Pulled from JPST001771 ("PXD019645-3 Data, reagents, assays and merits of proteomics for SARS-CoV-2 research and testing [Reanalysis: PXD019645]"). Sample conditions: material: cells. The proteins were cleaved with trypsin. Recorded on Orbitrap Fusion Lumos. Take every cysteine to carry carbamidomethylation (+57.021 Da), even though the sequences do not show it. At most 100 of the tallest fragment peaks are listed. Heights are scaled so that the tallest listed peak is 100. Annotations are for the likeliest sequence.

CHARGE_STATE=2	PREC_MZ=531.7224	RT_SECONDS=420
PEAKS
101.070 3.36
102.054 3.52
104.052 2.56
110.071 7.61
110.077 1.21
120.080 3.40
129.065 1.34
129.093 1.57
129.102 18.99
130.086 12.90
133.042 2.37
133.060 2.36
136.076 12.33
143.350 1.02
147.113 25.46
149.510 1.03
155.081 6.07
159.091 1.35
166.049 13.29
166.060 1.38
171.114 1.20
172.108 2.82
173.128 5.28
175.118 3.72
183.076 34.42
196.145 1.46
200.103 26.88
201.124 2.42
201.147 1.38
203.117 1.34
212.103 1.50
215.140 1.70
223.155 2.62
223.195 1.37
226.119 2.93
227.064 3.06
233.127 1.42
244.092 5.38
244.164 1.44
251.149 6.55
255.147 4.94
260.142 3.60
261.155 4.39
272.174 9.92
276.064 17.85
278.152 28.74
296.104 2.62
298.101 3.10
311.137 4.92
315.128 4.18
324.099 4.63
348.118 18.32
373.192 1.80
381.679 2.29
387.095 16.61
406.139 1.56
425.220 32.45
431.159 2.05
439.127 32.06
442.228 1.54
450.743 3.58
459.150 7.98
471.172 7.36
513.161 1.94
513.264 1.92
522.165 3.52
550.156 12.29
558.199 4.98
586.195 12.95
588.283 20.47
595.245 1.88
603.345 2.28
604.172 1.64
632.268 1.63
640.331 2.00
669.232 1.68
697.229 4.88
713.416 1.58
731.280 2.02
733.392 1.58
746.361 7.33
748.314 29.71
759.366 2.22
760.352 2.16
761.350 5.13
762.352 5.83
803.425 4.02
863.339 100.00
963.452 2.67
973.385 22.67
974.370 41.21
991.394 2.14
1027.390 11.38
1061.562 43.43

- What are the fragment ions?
  * 147.113 = y1
* 278.152 = y2
* 425.220 = y3
* 588.283 = y4
* 748.314 = y5
* 863.339 = y6
* 991.394 = y7
* 200.103 = b2
* 315.128 = b3
* 129.102 = y1-18
* 130.086 = y1-17
* 260.142 = y2-18
* 731.280 = y5-17
* 973.385 = y7-18
* 974.370 = y7-17
* 183.076 = b2-17
* 298.101 = b3-17
* 172.108 = a2
* 244.092 = internal QD
* 276.064 = internal DC
* 296.104 = internal CY-28
* 311.137 = internal YF
* 324.099 = internal CY
* 439.127 = internal DCY
* 471.172 = internal CYF
* 586.195 = internal DCYF
* 101.070 = imm(Q)
* 104.052 = imm(M)
* 120.080 = imm(F)
* 133.042 = imm(C(cam))
* 136.076 = imm(Y)

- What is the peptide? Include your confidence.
  AQDCYFMK 0.99

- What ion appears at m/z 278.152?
  The peak at m/z 278.152 is y2: the last 2 residues (MK), charge 1+.

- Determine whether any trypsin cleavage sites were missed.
  Zero.

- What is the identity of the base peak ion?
  The ion y6 accounts for m/z 863.339: the last 6 residues (DCYFMK), charge 1+.

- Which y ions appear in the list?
  y1, y2, y3, y4, y5, y6 and y7.